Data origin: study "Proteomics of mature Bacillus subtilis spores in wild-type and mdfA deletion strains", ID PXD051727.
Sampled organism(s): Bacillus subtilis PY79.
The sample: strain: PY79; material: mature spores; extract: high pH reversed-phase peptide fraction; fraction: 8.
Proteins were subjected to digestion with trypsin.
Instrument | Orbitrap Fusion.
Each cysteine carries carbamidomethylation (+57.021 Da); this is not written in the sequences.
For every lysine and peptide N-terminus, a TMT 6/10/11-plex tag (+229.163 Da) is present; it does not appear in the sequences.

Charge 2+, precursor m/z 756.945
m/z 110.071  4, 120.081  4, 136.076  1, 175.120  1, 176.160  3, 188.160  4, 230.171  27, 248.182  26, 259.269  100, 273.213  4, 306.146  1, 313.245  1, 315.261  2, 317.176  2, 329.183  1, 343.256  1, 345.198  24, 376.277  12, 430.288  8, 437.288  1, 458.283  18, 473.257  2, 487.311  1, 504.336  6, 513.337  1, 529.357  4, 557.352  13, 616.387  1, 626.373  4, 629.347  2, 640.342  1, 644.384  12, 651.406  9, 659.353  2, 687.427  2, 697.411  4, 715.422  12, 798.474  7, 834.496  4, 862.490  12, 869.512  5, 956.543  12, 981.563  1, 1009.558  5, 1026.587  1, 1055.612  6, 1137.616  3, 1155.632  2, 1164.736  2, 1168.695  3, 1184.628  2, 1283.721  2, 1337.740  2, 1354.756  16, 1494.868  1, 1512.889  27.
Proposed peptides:
  DLVSAFFQK	0.99
Modifications: only the fixed ones; Elemental formula: C66[13C]8H115N13[15N]2O18; Calculated mass: 1511.8754 Da; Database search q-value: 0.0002; From protein: Uncharacterized protein YxbD (yxbD, P46328); Protein positions: 12-20; Measured neutral mass: 1511.875 Da; Stretches of unproven order: none
Peak assignments: 1512.889 is p; 230.171 is cleaved tag; 345.198 is b1; 458.283 is b2; 557.352 is b3; 715.422 is b5; 644.384 is b4; 376.277 is y1; 956.543 is y6; 862.490 is b6; 651.406 is y3; 430.288 is a2; 798.474 is y4; 504.336 is y2; 1055.612 is y7; 869.512 is y5; 1009.558 is b7; 529.357 is a3; 120.081 is imm. F; 834.496 is a6; 697.411 is b5-H2O; 626.373 is b4-H2O; 1168.695 is y8; 1137.616 is b8; 687.427 is a5; 487.311 is y2-NH3; 616.387 is a4; 981.563 is a7; 306.146 is int. SAF